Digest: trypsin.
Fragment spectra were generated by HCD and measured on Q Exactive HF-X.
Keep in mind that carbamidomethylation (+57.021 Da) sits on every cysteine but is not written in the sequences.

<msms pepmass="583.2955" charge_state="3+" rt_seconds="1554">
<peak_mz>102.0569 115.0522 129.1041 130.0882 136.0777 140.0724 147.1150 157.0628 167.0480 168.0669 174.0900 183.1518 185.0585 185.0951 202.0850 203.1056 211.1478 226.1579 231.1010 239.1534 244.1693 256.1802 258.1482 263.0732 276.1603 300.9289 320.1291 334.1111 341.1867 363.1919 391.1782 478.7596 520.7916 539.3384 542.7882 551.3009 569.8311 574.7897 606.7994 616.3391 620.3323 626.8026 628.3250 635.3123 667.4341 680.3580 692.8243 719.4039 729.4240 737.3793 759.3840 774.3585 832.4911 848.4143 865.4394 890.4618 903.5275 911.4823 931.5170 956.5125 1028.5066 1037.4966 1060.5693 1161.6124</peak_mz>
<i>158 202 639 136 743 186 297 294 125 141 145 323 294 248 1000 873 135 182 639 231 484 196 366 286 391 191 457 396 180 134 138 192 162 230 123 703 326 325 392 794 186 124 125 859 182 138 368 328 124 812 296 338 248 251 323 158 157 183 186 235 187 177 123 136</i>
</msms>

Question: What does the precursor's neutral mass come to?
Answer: Taking the proton mass 1.00728 off the m/z and then multiplying by 3 gives 1746.865 Da.

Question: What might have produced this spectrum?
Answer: TENNQTETTLPKDEK [90%]

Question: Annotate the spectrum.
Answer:
m/z 203.1056: a2
m/z 616.3391: y5
m/z 129.1041: y1-18
m/z 231.1010: b2
m/z 276.1603: y2
m/z 258.1482: y2-18
m/z 147.1150: y1
m/z 759.3840: y13^2
m/z 931.5170: y8
m/z 341.1867: internal PKD
m/z 102.0569: immonium E
m/z 1161.6124: y10
m/z 130.0882: y1-17
m/z 729.4240: y6
m/z 1060.5693: y9
Probable second peptide in the scan: SNYDGPSYQGGQNHPK (3+), giving b2 202.0850, y2 244.1693, y6 680.3580, y7 737.3793, y8 865.4394, y9 1028.5066